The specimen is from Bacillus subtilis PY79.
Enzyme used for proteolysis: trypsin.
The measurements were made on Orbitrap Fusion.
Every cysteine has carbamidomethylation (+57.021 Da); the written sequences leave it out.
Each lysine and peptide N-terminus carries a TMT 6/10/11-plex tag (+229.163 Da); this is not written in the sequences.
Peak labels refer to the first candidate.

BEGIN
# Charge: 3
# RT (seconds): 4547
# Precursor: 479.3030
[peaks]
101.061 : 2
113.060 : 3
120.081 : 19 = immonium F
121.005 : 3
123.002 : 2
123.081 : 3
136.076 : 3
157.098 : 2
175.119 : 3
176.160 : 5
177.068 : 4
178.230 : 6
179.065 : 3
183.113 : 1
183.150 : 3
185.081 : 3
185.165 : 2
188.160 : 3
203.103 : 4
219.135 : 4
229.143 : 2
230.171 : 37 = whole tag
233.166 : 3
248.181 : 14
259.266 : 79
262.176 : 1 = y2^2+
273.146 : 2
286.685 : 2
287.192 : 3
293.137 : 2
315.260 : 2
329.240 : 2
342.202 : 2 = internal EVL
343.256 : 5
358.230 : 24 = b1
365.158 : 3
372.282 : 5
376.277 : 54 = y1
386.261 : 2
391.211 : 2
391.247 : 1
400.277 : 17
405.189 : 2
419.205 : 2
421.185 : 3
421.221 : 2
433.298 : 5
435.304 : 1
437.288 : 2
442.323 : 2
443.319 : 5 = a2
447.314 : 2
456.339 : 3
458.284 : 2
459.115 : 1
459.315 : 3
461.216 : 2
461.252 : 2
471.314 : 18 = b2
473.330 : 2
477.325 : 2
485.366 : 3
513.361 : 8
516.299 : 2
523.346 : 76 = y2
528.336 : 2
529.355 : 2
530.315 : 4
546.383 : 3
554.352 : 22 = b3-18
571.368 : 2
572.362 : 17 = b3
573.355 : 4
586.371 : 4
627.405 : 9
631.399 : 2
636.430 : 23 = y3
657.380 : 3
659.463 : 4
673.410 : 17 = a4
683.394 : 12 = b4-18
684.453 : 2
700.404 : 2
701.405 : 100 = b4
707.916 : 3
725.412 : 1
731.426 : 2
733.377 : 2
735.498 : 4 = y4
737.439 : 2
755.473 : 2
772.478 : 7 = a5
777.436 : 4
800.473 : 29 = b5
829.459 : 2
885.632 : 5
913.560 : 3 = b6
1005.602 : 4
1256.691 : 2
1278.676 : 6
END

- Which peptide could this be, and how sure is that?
  QITEVLFK (99%)

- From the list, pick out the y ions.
  y1, y2, y3 and y4.

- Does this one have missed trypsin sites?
  No missed cleavages.